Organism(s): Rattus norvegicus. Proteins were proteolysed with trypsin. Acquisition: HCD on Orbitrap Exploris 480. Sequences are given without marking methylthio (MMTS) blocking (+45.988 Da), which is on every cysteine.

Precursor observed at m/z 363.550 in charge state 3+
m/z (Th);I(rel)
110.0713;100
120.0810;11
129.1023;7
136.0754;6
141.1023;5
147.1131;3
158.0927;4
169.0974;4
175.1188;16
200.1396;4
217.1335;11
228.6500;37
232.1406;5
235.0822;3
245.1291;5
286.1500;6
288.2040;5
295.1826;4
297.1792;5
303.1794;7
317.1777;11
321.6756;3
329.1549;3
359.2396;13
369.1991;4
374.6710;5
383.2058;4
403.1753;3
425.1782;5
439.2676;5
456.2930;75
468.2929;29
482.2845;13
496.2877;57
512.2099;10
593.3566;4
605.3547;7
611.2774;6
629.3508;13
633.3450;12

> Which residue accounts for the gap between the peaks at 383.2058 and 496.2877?
Gap of 113.0819 observed, consistent with residue mass 113.0841 for leucine or isoleucine (L/I).

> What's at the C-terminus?
R = arginine.

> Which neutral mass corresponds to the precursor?
The expression (m/z − 1.00728) × 3 evaluates to 1087.628 Da.

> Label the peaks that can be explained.
175.1188: y1; 288.2040: y2; 359.2396: y3; 456.2930: y4; 228.6500: y4 2+; 593.3566: y5; 297.1792: y5 2+; 286.1500: b2; 383.2058: b3; 496.2877: b4; 633.3450: b5; 317.1777: b5 2+; 158.0927: y1-NH3; 439.2676: y4-NH3; 468.2929: a4; 605.3547: a5; 141.1023: int PA-CO; 169.0974: int PA; 110.0713: Imm-H

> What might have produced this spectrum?
#1 REPIHPALR 99%